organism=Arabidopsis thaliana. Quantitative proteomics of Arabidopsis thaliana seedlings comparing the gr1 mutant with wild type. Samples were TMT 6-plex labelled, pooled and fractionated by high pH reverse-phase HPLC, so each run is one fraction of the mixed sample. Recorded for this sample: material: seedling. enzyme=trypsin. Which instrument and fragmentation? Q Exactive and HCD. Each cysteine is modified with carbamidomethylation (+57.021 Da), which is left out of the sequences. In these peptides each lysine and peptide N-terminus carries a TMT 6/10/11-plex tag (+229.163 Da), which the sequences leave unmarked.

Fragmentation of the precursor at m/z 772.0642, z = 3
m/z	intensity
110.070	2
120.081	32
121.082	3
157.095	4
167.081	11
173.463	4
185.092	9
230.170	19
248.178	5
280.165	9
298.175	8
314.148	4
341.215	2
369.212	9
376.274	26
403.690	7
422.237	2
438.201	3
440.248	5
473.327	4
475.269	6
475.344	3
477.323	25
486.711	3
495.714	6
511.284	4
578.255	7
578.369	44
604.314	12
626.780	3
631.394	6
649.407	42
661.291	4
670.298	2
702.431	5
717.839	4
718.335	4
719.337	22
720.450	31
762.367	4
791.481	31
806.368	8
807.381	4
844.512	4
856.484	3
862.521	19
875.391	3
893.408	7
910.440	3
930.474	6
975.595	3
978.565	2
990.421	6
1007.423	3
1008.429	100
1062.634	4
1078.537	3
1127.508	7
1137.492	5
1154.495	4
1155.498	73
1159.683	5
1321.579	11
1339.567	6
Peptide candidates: {"SSAEDSSDFPSLAAAATTK": "99%"}
Mods: only the fixed ones | Chemical formula: C93[13C]8H162N22[15N]2O37 | Precursor error: -1.5 ppm | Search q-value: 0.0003 | Protein: Eukaryotic translation initiation factor 4B3 (EIF4B3, Q9SZP8) | Position in protein: 37-55 | Organism: Arabidopsis thaliana | Precursor neutral mass: 2313.171 Da | Residues the ladder does not order: S1-A3
Assignments: y1 at 376.274 | y2 at 477.323 | y3 at 578.369 | y4 at 649.407 | y5 at 720.450 | y6 at 791.481 | y7 at 862.521 | y8 at 975.595 | y9 at 1062.634 | y10 at 1159.683 | b3 at 475.269 | b4 at 604.314 | b5 at 719.337 | b6 at 806.368 | b7 at 893.408 | b8 at 1008.429 | b9 at 1155.498 | b11 at 1339.567 | y4-H2O at 631.394 | y5-H2O at 702.431 | y7-H2O at 844.512 | b7-H2O at 875.391 | b8-H2O at 990.421 | b9-H2O at 1137.492 | b11-H2O at 1321.579 | a9 at 1127.508 | PS-CO internal at 157.095 | PS-H2O internal at 167.081 | PS internal at 185.092 | PSL-H2O internal at 280.165 | PSL internal at 298.175 | PSLA internal at 369.212 | PSLAA internal at 440.248 | PSLAAA internal at 511.284 | Imm-F at 120.081 | cleaved tag at 230.170 | Imm-F 13C at 121.082